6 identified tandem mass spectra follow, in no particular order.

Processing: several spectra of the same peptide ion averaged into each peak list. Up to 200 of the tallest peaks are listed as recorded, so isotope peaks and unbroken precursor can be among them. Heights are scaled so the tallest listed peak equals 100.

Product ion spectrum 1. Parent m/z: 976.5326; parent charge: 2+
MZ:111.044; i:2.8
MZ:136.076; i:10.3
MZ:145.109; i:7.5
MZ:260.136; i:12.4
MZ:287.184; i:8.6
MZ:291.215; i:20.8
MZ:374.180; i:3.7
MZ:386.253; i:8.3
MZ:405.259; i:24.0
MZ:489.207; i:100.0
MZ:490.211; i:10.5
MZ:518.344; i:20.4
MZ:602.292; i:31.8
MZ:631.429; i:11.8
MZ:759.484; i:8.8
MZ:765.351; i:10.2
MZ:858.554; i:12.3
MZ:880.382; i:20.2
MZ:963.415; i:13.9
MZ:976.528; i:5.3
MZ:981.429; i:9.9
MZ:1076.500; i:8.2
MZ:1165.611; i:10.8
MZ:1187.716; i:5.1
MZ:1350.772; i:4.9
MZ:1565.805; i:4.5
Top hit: [iTRAQ4plex]-DNDIYDTIVQLLNK[iTRAQ4plex] [confident]
Interpreted peaks: 291.215 y1, 405.259 y2, 518.344 y3, 631.429 y4, 759.484 y5, 858.554 y6, 1187.716 y9, 1350.772 y10, 260.136 b1, 374.180 b2, 489.207 b3, 602.292 b4, 765.351 b5, 880.382 b6, 981.429 b7, 963.415 b7-H2O, 1076.500 b8-H2O, 976.528 precursor^2, 136.076 Y immonium, 145.109 intact tag, 490.211 b3 M+1

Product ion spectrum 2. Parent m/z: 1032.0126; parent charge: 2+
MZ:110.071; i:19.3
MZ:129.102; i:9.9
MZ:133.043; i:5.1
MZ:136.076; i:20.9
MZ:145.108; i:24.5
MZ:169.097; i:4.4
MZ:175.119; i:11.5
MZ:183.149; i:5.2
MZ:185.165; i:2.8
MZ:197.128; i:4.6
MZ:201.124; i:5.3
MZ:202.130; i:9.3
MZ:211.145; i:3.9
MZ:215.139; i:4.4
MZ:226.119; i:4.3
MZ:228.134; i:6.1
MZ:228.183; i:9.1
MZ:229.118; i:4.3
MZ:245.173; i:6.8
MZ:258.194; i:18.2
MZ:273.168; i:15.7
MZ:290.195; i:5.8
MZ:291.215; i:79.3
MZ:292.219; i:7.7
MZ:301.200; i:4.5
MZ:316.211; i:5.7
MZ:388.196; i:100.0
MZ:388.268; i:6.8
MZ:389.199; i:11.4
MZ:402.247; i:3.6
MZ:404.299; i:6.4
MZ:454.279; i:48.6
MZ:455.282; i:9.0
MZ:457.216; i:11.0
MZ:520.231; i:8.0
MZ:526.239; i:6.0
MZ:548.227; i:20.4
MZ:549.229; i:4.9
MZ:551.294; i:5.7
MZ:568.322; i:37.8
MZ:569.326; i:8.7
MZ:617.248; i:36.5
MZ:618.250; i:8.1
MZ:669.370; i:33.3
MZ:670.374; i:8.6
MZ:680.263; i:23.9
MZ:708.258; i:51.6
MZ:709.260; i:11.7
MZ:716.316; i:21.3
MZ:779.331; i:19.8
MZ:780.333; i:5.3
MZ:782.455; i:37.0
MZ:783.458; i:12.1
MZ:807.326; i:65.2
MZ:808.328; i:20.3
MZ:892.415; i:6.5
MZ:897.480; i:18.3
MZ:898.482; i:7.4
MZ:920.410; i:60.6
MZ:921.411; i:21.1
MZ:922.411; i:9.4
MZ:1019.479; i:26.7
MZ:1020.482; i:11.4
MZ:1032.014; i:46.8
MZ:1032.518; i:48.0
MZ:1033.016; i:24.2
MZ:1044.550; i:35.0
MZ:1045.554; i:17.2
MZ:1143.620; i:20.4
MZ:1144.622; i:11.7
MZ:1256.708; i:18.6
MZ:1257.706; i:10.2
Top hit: [iTRAQ4plex]-GADC[Carbamidomethyl]C[Carbamidomethyl]VLVFDLTNYK[iTRAQ4plex] [confident]
Interpreted peaks: 291.215 y1, 454.279 y2, 568.322 y3, 669.370 y4, 782.455 y5, 897.480 y6, 1044.550 y7, 1143.620 y8, 1256.708 y9, 202.130 b1, 273.168 b2, 388.196 b3, 548.227 b4, 708.258 b5, 807.326 b6, 920.410 b7, 1019.479 b8, 551.294 y3-NH3, 245.173 a2, 520.231 a4, 680.263 a5, 779.331 a6, 892.415 a7, 1032.014 precursor^2, 197.128 LT-H2O internal, 201.124 DL-CO internal, 215.139 LT internal, 229.118 DL internal, 133.043 C(cam) immonium, 136.076 Y immonium, 145.108 intact tag, 292.219 y1 M+1, 389.199 b3 M+1, 455.282 y2 M+1, 549.229 b4 M+1, 569.326 y3 M+1, 670.374 y4 M+1, 709.260 b5 M+1, 780.333 a6 M+1, 783.458 y5 M+1, 808.328 b6 M+1, 898.482 y6 M+1, 921.411 b7 M+1, 922.411 b7 M+2, 1020.482 b8 M+1, 1032.518 precursor^2 M+1, 1033.016 precursor^2 M+2, 1045.554 y7 M+1, 1144.622 y8 M+1, 1257.706 y9 M+1

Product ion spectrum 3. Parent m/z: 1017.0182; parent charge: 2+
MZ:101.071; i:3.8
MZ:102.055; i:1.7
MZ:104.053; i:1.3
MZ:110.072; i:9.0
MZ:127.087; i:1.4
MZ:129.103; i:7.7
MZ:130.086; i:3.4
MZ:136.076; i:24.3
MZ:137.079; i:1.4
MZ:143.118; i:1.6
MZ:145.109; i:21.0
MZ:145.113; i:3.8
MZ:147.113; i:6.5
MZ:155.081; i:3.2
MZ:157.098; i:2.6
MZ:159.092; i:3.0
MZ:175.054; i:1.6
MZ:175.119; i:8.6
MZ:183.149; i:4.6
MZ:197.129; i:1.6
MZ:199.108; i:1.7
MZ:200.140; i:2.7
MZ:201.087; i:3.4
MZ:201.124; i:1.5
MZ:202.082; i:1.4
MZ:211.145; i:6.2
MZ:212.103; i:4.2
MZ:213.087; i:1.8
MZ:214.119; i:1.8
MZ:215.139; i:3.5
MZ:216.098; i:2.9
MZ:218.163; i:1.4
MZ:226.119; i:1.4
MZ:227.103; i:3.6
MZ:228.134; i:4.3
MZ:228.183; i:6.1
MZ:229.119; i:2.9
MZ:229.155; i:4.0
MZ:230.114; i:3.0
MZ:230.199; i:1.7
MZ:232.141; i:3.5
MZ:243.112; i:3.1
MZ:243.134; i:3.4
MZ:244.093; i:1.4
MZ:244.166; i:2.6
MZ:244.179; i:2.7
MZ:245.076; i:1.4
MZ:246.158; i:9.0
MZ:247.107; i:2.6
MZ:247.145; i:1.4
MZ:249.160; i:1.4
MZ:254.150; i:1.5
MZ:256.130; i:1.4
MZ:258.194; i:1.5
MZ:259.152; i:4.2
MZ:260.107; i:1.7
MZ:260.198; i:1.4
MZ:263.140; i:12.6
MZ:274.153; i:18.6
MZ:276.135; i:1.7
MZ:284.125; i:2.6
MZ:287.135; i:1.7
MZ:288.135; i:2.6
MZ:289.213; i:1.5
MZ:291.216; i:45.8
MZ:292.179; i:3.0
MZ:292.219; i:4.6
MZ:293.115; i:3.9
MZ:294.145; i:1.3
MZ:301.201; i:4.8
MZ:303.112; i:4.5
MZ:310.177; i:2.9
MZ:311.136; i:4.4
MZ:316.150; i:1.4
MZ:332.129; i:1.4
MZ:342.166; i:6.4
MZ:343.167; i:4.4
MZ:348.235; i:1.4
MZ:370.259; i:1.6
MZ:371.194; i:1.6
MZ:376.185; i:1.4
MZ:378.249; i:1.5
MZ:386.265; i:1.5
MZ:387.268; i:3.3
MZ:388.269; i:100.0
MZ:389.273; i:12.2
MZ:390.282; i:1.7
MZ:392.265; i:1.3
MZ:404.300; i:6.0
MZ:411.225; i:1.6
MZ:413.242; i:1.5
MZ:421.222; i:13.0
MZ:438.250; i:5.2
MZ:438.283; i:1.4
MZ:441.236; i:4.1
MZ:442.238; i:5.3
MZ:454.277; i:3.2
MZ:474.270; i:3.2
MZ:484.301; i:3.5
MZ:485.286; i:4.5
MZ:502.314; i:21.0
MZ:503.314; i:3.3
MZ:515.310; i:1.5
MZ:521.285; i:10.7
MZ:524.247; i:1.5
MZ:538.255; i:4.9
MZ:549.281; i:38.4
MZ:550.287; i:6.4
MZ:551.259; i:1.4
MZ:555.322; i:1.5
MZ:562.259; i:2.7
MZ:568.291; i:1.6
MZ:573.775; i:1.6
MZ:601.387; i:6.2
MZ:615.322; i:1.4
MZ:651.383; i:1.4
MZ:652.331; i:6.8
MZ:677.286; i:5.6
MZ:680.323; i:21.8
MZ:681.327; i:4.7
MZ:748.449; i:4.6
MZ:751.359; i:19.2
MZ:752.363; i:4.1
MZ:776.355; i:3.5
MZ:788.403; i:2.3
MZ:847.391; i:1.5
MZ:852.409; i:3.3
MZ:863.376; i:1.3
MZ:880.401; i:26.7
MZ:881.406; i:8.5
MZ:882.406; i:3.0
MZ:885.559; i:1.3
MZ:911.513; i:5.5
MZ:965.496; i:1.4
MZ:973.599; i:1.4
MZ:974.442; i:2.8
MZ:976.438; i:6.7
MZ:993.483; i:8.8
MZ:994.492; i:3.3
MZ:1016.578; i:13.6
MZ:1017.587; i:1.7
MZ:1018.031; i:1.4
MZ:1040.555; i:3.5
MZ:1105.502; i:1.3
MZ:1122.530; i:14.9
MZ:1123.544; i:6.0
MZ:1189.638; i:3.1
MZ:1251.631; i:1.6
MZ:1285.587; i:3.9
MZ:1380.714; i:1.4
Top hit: [iTRAQ4plex]-EFQMAEIEYFVNPK[iTRAQ4plex] [confident]
Interpreted peaks: 291.216 y1, 388.269 y2, 502.314 y3, 601.387 y4, 748.449 y5, 911.513 y6, 1040.555 y7, 274.153 b1, 421.222 b2, 549.281 b3, 680.323 b4, 751.359 b5, 880.401 b6, 993.483 b7, 1122.530 b8, 1285.587 b9, 370.259 y2-H2O, 484.301 y3-H2O, 485.286 y3-NH3, 863.376 b6-NH3, 1105.502 b8-NH3, 246.158 a1, 521.285 a3, 652.331 a4, 852.409 a6, 965.496 a7, 201.087 AE internal, 212.103 NP internal, 214.119 VN internal, 215.139 EI-CO internal, 243.134 EI internal, 247.145 FV internal, 260.107 QM internal, 276.135 FQ internal, 293.115 EY internal, 311.136 YF internal, 332.129 MAE internal, 524.247 YFVN internal, 101.071 Q immonium, 102.055 E immonium, 104.053 M immonium, 136.076 Y immonium, 145.109 intact tag, 137.079 Y immonium M+1, 292.219 y1 M+1, 389.273 y2 M+1, 390.282 y2 M+2, 503.314 y3 M+1, 550.287 b3 M+1, 681.327 b4 M+1, 752.363 b5 M+1, 881.406 b6 M+1, 882.406 b6 M+2, 994.492 b7 M+1, 1123.544 b8 M+1

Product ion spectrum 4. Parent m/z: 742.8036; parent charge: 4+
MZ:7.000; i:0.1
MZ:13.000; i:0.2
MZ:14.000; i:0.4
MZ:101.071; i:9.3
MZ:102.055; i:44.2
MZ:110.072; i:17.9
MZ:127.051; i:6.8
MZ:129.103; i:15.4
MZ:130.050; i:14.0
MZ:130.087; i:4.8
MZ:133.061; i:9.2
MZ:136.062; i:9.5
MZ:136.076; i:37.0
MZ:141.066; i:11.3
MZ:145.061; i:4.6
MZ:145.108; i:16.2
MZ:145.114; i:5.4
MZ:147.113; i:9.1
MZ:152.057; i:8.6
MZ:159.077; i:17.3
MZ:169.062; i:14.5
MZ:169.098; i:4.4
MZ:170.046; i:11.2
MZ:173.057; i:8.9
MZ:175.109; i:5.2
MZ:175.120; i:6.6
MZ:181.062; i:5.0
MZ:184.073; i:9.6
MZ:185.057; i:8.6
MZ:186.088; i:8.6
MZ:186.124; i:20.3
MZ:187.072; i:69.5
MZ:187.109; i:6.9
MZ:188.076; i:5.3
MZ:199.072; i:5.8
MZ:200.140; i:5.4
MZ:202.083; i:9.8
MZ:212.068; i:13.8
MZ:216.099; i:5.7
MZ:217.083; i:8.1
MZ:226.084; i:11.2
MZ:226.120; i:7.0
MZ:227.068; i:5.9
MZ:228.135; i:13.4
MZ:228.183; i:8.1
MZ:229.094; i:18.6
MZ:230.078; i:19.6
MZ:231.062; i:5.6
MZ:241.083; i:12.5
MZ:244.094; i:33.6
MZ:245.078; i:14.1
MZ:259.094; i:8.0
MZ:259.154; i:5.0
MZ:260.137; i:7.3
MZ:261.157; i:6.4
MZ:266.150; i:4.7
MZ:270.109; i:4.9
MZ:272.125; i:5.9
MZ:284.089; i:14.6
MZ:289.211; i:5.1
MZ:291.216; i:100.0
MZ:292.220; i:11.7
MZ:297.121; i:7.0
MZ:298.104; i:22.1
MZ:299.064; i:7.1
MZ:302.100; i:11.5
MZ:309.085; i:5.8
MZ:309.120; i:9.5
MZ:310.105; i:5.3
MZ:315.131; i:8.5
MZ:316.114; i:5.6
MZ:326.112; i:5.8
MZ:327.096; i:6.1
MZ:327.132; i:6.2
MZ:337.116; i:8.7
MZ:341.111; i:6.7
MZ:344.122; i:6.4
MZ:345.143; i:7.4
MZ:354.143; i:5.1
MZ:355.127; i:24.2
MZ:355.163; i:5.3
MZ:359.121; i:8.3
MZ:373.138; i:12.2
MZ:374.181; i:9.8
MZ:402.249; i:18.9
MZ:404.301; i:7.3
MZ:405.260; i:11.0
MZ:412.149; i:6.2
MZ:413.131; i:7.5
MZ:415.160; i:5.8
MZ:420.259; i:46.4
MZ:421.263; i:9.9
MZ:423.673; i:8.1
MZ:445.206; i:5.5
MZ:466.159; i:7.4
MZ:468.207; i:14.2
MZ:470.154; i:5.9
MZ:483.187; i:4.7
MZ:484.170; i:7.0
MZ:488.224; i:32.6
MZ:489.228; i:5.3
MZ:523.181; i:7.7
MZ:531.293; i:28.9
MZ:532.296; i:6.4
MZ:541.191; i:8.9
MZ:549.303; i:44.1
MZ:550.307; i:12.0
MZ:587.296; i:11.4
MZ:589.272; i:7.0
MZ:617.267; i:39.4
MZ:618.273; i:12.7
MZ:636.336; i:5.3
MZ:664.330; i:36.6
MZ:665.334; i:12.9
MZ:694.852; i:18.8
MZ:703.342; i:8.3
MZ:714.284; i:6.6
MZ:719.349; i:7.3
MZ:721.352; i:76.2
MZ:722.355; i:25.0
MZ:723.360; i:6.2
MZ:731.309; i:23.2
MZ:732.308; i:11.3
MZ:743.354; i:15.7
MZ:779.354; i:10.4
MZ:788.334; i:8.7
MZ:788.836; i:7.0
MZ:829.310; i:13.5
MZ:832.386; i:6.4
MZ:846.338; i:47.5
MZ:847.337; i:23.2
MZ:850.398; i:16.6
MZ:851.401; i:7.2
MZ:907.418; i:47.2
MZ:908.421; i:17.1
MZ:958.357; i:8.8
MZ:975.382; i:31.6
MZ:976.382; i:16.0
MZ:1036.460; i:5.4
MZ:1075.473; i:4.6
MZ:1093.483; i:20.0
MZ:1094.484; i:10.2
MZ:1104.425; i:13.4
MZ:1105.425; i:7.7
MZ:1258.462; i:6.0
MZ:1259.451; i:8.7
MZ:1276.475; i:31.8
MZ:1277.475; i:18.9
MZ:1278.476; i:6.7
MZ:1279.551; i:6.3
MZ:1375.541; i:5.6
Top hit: [iTRAQ4plex]-DNNENDEEGDVQGEGEGEGEGDEEK[iTRAQ4plex] [confident]
Interpreted peaks: 291.216 y1, 420.259 y2, 549.303 y3, 664.330 y4, 721.352 y5, 850.398 y6, 907.418 y7, 1036.460 y8, 1093.483 y9, 1279.551 y11, 260.137 b1, 374.181 b2, 488.224 b3, 617.267 b4, 731.309 b5, 846.338 b6, 975.382 b7, 1104.425 b8, 1276.475 b10, 1375.541 b11, 402.249 y2-H2O, 531.293 y3-H2O, 266.150 y3-H2O^2, 703.342 y5-H2O, 832.386 y6-H2O, 445.206 y7-H2O^2, 1075.473 y9-H2O, 788.334 y14-H2O^2, 714.284 b5-NH3, 829.310 b6-NH3, 958.357 b7-NH3, 1258.462 b10-H2O, 1259.451 b10-NH3, 589.272 a4, 145.061 GD-CO internal, 159.077 EG-CO internal, 169.062 EG-H2O internal, 173.057 GD internal, 186.088 QG internal, 187.072 EG internal, 200.140 VQ-CO internal, 202.083 ND-CO internal, 216.099 NE-CO internal, 217.083 DE-CO internal, 226.084 NE-H2O internal, 227.068 DE-H2O internal, 228.135 VQ internal, 229.094 NN internal, 230.078 ND internal, 241.083 EE-H2O internal, 244.094 NE internal, 245.078 DE internal, 259.094 EE internal, 272.125 GDV internal, 284.089 EGD-H2O internal, 297.121 QGE-H2O internal, 298.104 EEG-H2O internal, 302.100 EGD internal, 315.131 QGE internal, 316.114 EEG internal, 341.111 END-H2O internal, 359.121 END internal, 373.138 GEGE internal, 101.071 Q immonium, 102.055 E immonium, 145.108 intact tag, 188.076 EG internal M+1, 292.220 y1 M+1, 421.263 y2 M+1, 489.228 b3 M+1, 532.296 y3-H2O M+1, 550.307 y3 M+1, 618.273 b4 M+1, 665.334 y4 M+1, 722.355 y5 M+1, 723.360 y5 M+2, 732.308 b5 M+1, 788.836 y14-H2O^2 M+1, 847.337 b6 M+1, 851.401 y6 M+1, 908.421 y7 M+1, 976.382 b7 M+1, 1094.484 y9 M+1, 1105.425 b8 M+1, 1277.475 b10 M+1, 1278.476 b10 M+2

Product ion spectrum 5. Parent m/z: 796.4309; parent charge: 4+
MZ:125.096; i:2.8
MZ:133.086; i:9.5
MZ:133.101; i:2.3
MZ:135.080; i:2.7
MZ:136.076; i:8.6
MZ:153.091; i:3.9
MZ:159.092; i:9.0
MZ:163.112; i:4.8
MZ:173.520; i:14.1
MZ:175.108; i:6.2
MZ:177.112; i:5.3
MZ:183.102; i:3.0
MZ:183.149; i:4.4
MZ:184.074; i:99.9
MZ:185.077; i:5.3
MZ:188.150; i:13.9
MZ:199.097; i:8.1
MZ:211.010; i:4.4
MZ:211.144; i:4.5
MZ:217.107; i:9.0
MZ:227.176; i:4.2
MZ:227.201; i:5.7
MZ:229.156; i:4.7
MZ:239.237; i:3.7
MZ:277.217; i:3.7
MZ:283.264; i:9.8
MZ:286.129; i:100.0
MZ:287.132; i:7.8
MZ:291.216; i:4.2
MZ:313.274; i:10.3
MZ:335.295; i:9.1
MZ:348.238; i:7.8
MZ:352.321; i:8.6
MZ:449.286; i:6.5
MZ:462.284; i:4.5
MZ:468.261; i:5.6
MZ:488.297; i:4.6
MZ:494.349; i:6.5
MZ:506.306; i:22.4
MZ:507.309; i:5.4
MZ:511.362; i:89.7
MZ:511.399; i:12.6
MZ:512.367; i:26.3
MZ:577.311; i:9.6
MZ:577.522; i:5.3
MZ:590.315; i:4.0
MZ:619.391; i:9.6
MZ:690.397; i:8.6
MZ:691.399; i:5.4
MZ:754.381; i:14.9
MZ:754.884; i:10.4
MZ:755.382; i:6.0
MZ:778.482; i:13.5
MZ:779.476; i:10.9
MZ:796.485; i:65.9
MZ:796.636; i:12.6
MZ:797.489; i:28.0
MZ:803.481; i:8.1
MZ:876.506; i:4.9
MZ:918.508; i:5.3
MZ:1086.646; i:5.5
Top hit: [iTRAQ4plex]-AFVDLIDNFDNVILAYEPLWAIGTGK[iTRAQ4plex] [probable]
Interpreted peaks: 291.216 y1, 348.238 y2, 449.286 y3, 506.306 y4, 619.391 y5, 876.506 y7, 1086.646 y9, 462.284 b3, 577.311 b4, 690.397 b5, 803.481 b6, 918.508 b7, 488.297 y4-H2O, 188.150 a1, 468.261 PLWA internal, 136.076 Y immonium, 159.092 W immonium, 507.309 y4 M+1, 691.399 b5 M+1

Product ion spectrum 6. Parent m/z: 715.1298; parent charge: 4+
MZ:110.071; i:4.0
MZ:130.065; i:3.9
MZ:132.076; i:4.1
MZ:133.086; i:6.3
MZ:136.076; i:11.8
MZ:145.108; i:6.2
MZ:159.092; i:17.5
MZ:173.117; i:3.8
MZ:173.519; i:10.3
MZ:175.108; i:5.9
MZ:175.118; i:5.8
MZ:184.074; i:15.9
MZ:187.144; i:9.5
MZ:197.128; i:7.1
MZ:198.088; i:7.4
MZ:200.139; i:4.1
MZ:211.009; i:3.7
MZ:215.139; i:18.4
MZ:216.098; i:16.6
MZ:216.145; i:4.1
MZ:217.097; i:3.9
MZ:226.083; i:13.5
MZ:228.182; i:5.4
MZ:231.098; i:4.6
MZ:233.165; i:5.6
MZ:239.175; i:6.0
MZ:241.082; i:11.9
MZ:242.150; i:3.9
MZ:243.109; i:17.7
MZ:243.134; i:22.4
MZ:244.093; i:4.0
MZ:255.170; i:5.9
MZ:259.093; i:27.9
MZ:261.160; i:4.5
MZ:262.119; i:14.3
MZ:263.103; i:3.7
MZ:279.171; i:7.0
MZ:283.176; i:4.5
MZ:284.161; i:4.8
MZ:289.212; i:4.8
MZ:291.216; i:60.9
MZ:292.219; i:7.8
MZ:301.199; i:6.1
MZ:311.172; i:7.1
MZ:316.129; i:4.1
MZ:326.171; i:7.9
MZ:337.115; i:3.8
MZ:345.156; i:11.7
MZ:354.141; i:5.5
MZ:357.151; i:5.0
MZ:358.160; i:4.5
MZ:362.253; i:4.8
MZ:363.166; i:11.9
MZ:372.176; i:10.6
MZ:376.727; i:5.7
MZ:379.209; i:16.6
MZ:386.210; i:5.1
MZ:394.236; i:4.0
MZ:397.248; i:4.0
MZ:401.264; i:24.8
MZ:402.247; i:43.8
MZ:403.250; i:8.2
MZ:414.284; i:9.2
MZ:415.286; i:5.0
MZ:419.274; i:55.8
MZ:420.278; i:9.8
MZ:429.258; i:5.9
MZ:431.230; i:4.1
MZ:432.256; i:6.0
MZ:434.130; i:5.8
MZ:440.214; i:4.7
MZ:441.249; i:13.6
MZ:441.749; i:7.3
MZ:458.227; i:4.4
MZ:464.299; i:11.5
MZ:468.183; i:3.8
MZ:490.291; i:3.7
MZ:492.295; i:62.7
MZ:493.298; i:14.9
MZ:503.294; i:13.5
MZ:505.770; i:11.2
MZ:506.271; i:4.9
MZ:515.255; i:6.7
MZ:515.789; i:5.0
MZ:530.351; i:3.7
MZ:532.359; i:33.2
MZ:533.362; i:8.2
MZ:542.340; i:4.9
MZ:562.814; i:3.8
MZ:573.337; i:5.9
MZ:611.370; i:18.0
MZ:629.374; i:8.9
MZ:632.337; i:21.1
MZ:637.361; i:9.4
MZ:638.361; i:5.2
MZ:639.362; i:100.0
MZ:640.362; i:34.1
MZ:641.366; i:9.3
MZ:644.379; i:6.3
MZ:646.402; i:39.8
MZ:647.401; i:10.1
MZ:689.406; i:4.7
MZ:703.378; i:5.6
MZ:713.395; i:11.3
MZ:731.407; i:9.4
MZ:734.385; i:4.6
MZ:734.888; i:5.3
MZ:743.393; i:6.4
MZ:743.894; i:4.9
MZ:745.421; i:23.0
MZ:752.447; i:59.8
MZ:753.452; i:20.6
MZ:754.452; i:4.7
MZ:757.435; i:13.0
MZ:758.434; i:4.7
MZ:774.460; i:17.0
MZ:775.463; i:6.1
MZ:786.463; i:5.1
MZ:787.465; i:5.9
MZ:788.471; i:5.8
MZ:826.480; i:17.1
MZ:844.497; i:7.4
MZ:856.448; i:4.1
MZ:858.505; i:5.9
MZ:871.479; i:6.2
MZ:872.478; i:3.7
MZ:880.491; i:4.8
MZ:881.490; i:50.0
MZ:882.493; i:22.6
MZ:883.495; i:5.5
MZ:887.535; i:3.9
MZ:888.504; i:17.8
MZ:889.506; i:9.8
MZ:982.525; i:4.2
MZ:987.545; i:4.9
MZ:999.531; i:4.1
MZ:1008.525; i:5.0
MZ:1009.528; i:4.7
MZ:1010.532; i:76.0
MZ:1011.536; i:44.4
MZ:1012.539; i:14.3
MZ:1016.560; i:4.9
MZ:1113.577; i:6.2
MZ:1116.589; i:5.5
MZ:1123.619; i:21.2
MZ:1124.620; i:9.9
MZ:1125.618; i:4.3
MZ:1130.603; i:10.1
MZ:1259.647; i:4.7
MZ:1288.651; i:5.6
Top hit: [iTRAQ4plex]-AYLFIEEIFNTLENQNQNIQK[iTRAQ4plex] [confident]
Interpreted peaks: 291.216 y1, 419.274 y2, 532.359 y3, 646.402 y4, 774.460 y5, 888.504 y6, 1016.560 y7, 1130.603 y8, 1259.647 y9, 379.209 b2, 492.295 b3, 639.362 b4, 752.447 b5, 881.490 b6, 1010.532 b7, 1123.619 b8, 401.264 y2-H2O, 402.247 y2-NH3, 629.374 y4-NH3, 757.435 y5-NH3, 871.479 y6-NH3, 999.531 y7-NH3, 1113.577 y8-NH3, 464.299 a3, 611.370 a4, 982.525 a7, 187.144 TL-CO internal, 197.128 TL-H2O internal, 198.088 NT-H2O internal, 215.139 TL internal, 216.098 NT internal, 226.083 EN-H2O internal, 231.098 EE-CO internal, 233.165 LF-CO internal, 241.082 EE-H2O internal, 242.150 IQ internal, 243.109 NQ internal, 243.134 IE internal, 244.093 EN internal, 259.093 EE internal, 261.160 LF internal, 262.119 FN internal, 345.156 FNT-H2O internal, 357.151 NQN internal, 363.166 FNT internal, 372.176 IEE internal, 458.227 NTLE internal, 503.294 LFIE internal, 136.076 Y immonium, 145.108 intact tag, 216.145 TL internal M+1, 217.097 NT internal M+1, 292.219 y1 M+1, 403.250 y2-NH3 M+1, 420.278 y2 M+1, 493.298 b3 M+1, 533.362 y3 M+1, 640.362 b4 M+1, 641.366 b4 M+2, 647.401 y4 M+1, 753.452 b5 M+1, 754.452 b5 M+2, 758.434 y5-NH3 M+1, 775.463 y5 M+1, 872.478 y6-NH3 M+1, 882.493 b6 M+1, 883.495 b6 M+2, 889.506 y6 M+1, 1011.536 b7 M+1, 1012.539 b7 M+2, 1124.620 b8 M+1, 1125.618 b8 M+2

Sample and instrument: Species sampled: Plasmodium falciparum. Fragment ions were generated by HCD.